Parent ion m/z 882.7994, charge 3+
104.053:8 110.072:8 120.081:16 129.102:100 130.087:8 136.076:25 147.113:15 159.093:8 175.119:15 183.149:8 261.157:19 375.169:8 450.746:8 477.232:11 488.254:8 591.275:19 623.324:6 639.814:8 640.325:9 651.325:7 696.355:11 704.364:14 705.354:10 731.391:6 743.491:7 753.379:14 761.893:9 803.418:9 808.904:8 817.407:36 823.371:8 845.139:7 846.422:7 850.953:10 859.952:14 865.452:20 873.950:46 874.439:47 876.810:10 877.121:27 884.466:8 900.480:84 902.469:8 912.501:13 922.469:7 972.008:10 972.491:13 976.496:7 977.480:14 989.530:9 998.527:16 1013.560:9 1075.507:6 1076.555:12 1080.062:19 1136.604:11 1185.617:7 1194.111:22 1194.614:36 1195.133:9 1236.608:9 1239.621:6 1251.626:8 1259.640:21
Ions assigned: y1 +K at 147.113, y2 +N at 261.157, y4 +SE at 477.232, y5 +N at 591.275, y6 +I at 704.364, y7 +V at 803.418, y8 +P at 900.480, y8++ at 450.746, y9 +L at 1013.560, y16++ at 912.501, y18++ +GD at 998.527, y19++ +Y at 1080.062, y20++ +L at 1136.604, y21++ +D at 1194.111, y22++ +M at 1259.640, b3 +KMD at 375.169, b4 +L at 488.254, b5 +Y at 651.325, b7 +GD at 823.371, b11++ at 639.814, b12++ +I at 696.355, b13++ +N at 753.379, b14++ +Q at 817.407, b15++ +L at 873.950, b16++ +P at 922.469, b17++ +V at 972.008, y1-H2O at 129.102, y1-NH3 at 130.087, y18-H2O++ at 989.530, y21-NH3++ at 1185.617, b14-NH3++ at 808.904, b19-H2O++ at 1076.555, a5 at 623.324, parent-NH3+++ at 877.121, Imm-M at 104.053, Imm-Y at 136.076, y21++ iso1 at 1194.614
Best candidate: KMDLYGDGREIINQLPVINSENK, probability 90%
PTMs: none
Precursor error: +10.6 ppm
Bond coverage: 17 of 22
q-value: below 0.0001
Source protein: Conserved hypothetical archaeal protein with 2 CBS domains (MMP0407, Q6M064)
Residues: 97-119
Taxon: Methanococcus maripaludis
Neutral mass: 2645.376 Da

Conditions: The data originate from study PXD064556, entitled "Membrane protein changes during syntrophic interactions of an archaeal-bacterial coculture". Organisms in this study: Nitratidesulfovibrio vulgaris str. Hildenborough and Methanococcus maripaludis S2. Recorded for this sample: treatment: monoculture; material: whole cells; medium: CCMA medium, anaerobic, 37 °C; time: stationary phase. Enzyme: trypsin. Data were collected with HCD fragmentation on Orbitrap Exploris 480.